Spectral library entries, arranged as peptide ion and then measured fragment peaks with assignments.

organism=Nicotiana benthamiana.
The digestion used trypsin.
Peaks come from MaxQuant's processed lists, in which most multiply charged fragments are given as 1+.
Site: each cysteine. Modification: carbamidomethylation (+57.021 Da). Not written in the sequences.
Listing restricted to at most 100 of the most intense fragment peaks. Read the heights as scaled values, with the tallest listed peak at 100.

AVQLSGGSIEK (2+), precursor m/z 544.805
[
mz:101.071 ab:21 = imm(Q)
mz:102.055 ab:2 = imm(E)
mz:115.086 ab:2
mz:120.081 ab:6
mz:128.107 ab:1
mz:129.066 ab:2
mz:129.102 ab:5 = y1-H2O
mz:130.086 ab:2 = y1-NH3
mz:133.043 ab:3
mz:136.075 ab:3
mz:143.118 ab:39 = a2
mz:145.097 ab:2
mz:147.076 ab:1
mz:147.113 ab:8 = y1
mz:157.060 ab:1
mz:157.097 ab:1
mz:158.092 ab:2
mz:169.085 ab:1
mz:169.133 ab:2
mz:171.113 ab:19 = b2
mz:173.091 ab:2
mz:173.128 ab:3
mz:175.071 ab:2
mz:175.119 ab:14
mz:176.020 ab:12
mz:185.128 ab:2
mz:189.123 ab:2
mz:193.097 ab:2
mz:197.128 ab:7
mz:199.144 ab:2
mz:199.180 ab:56
mz:201.123 ab:4
mz:204.080 ab:4
mz:214.155 ab:5
mz:215.048 ab:5
mz:216.098 ab:1
mz:223.945 ab:4
mz:225.123 ab:3
mz:227.175 ab:25
mz:228.134 ab:4
mz:229.118 ab:1
mz:232.075 ab:9
mz:242.150 ab:4
mz:274.187 ab:32
mz:276.155 ab:5 = y2
mz:296.196 ab:2
mz:297.963 ab:4
mz:299.171 ab:23 = b3
mz:303.145 ab:3
mz:309.130 ab:3
mz:309.965 ab:27
mz:314.207 ab:3
mz:327.975 ab:6
mz:347.193 ab:6
mz:371.228 ab:1 = y3-H2O
mz:383.227 ab:2
mz:384.188 ab:2
mz:388.180 ab:2
mz:389.213 ab:3
mz:389.240 ab:1 = y3
mz:400.218 ab:1
mz:412.254 ab:2 = b4
mz:415.145 ab:3
mz:422.694 ab:2
mz:429.210 ab:1
mz:433.203 ab:3
mz:459.746 ab:1 = y9²⁺
mz:476.269 ab:2 = y4
mz:495.219 ab:2
mz:509.021 ab:2
mz:513.228 ab:2
mz:527.292 ab:4
mz:528.279 ab:5
mz:533.290 ab:4 = y5
mz:548.231 ab:4
mz:585.369 ab:4
mz:590.314 ab:17 = y6
mz:591.271 ab:2
mz:645.358 ab:5
mz:659.334 ab:2 = y7-H2O
mz:661.331 ab:2
mz:677.346 ab:53 = y7
mz:688.325 ab:49
mz:711.294 ab:12
mz:713.430 ab:5
mz:757.346 ab:4
mz:774.416 ab:2
mz:775.357 ab:16
mz:790.430 ab:34 = y8
mz:802.425 ab:1
mz:826.364 ab:2
mz:844.377 ab:1
mz:846.449 ab:3
mz:858.362 ab:25
mz:862.389 ab:100
mz:882.462 ab:2
mz:900.478 ab:38 = y9-H2O
mz:901.463 ab:17 = y9-NH3
mz:918.488 ab:22 = y9
mz:975.471 ab:8
]
Posterior probability: 90%